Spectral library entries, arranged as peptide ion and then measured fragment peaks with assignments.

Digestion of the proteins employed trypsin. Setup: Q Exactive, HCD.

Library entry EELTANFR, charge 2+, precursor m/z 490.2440
[70.0656,1172] / [72.0813,1591] / [74.0605,1153] imm(T) / [84.0447,1066] imm(E-H2O) / [84.0811,665] / [86.0967,10000] imm(L/I) / [87.0555,553] imm(N) / [96.7713,833]
[101.0713,296] / [102.0551,308] a1 / [105.0659,5176] / [120.0806,955] imm(F) / [129.1016,1187] / [132.0649,311] / [147.1121,690] / [171.1119,581]
[173.1277,2554] / [175.1183,2184] y1 / [177.1015,521] / [181.0600,1790] / [185.1639,828] / [186.0861,282] / [187.1429,687] / [188.1028,473]
[195.0739,409] / [197.1276,472] / [198.0864,529] / [199.0704,1075] / [200.1391,508] / [201.1223,572] / [213.0858,295] / [215.1382,604]
[216.0970,7173] / [231.0958,1310] a2 / [241.0805,1216] b2-H2O / [242.1127,472] / [242.1482,694] / [244.1641,1101] / [259.0905,1654] b2 / [269.1228,286]
[272.1704,4551] / [287.1339,1221] / [299.1696,675] / [322.1848,923] y2 / [326.1708,986] / [339.1289,569] / [354.1643,296] b3-H2O / [384.1489,576]
[435.2679,688] / [436.2282,1466] y3 / [455.2144,555] b4-H2O / [457.7188,577] / [507.2659,3875] y4 / [557.8078,504] / [564.3135,1055] / [597.3350,1259]
[608.3115,4851] y5 / [635.3445,526] / [642.2805,306] / [692.3692,4087] / [721.3953,2260] y6 / [741.3431,649] / [763.4061,8237] / [874.4335,839]
Confidence: 99%